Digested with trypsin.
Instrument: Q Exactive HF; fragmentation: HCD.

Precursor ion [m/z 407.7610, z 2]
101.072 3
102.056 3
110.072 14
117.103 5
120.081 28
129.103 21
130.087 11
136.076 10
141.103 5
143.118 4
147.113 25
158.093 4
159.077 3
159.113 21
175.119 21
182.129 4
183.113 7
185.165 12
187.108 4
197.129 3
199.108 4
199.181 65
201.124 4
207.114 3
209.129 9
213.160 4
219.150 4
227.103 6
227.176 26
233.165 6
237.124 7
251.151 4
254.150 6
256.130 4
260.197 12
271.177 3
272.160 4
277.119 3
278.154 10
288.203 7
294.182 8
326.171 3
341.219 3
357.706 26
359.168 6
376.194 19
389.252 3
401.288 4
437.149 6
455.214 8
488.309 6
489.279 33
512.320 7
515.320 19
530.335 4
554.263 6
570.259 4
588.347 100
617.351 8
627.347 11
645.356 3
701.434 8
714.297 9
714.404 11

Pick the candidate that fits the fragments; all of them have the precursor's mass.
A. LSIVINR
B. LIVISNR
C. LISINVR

Which one? B, LIVISNR.

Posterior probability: 0.99
Peak labels: 158.093 (y1-NH3), 175.119 (y1), 199.181 (a2), 227.176 (b2), 359.168 (y3-NH3), 376.194 (y3), 489.279 (y4), 588.347 (y5), 701.434 (y6)